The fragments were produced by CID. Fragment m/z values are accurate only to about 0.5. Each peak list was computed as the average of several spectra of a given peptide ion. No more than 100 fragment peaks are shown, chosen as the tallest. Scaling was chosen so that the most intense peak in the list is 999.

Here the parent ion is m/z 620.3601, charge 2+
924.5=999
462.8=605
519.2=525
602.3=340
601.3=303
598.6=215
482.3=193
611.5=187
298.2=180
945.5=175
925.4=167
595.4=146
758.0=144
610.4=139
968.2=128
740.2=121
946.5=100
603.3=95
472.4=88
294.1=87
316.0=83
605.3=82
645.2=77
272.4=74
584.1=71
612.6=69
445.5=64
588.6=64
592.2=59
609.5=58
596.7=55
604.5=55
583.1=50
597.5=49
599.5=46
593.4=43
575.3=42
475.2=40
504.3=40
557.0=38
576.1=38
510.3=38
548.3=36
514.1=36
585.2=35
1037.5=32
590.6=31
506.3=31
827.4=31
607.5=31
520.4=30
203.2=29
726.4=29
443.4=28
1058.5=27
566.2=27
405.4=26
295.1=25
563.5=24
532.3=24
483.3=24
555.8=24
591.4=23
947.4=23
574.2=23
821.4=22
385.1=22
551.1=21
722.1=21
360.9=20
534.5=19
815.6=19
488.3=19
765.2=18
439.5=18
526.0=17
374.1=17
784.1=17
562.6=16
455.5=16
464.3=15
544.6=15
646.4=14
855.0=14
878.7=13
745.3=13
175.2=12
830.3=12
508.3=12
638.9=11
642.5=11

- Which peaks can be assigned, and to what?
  {"y4": 482.3, "y5 +L": 595.4, "y6 +M": 726.4, "y8 +PT": 924.5, "y8^2": 462.8, "y9^2 +I": 519.2, "b2 +TT": 203.2, "b3 +I": 316.0, "b5 +PT": 514.1, "b6 +M": 645.2, "b7-H2O": 740.2, "b3-H2O or y5^2": 298.2, "p-H2O^2": 611.5, "y4 isotope": 483.3, "y8 isotope": 925.4}

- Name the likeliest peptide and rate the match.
  TTIPTMLPIPR
Conf.: secure
Competing matches: none in contention

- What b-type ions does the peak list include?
  b2, b3, b5 and b6.

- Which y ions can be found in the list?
  y4, y5, y6, y8 and y9.

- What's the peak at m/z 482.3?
  m/z 482.3 = y4; the last 4 residues (PIPR), charge 1+.

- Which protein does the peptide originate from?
  Vigilin 1 (vgl1, O59810), residues 415 to 425.